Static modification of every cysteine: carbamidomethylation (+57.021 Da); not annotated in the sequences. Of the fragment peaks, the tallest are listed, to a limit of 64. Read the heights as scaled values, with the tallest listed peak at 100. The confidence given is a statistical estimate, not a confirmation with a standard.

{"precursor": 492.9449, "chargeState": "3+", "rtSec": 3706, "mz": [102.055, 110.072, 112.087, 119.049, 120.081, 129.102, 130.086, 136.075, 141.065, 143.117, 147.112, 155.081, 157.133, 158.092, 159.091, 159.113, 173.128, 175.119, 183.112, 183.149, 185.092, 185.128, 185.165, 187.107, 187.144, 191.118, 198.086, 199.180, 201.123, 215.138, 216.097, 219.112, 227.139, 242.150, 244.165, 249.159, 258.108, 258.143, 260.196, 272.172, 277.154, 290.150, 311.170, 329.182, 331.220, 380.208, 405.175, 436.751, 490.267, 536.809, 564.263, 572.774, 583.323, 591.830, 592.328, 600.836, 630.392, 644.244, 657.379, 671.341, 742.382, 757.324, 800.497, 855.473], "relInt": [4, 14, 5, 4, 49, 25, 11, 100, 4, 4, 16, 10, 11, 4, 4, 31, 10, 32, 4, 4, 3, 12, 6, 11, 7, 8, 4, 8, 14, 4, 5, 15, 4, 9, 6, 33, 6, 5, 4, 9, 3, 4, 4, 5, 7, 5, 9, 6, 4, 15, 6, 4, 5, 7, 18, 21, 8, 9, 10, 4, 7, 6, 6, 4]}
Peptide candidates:
* YLQSLLAEVERR	0.99
Calculated monoisotopic mass: 1475.8096 Da | Backbone bonds with an ion: 7 of 11 | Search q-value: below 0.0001 | Source protein: Luc7-like protein 3 (LUC7L3, O95232) | Position in protein: 88-99 | Taxon: Homo sapiens | Measured neutral mass: 1475.813 Da | Order taken from the database: S4-L5, A7-E10
Assignments: Imm-E 102.055 | Imm-R-NH3 112.087 | Imm-Y 136.075 | y1-NH3 158.092 | y1 175.119 | a2 249.159 | b2 277.154 | int LQS-H2O 311.170 | int LQS 329.182 | y2 331.220 | y6²⁺ 380.208 | y7²⁺ 436.751 | y9²⁺ 536.809 | y10-H2O²⁺ 591.830 | y10-NH3²⁺ 592.328 | y10²⁺ 600.836 | y11²⁺ 657.379 | y5-NH3 671.341 | y6-NH3 742.382 | y7-NH3 855.473

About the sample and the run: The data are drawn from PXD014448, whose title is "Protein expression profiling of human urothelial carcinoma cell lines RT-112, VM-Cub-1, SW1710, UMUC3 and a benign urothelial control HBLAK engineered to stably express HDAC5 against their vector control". The sample material stems from Homo sapiens. Cells lysed in urea/thiourea/CHAPS buffer, proteins stacked in acrylamide gel, in-gel trypsin digestion; label-free LC-MS on Ultimate 3000 RSLC with 2 h gradient and Q Exactive Plus, data-dependent top10; MaxQuant LFQ. Experimental condition: strain: UM-UC-3; material: cultured cells; genotype: empty vector control; health: urothelial carcinoma; medium: DMEM GlutaMAX with 10% fetal calf serum. Digestion: trypsin. MS2 fragmentation method: HCD.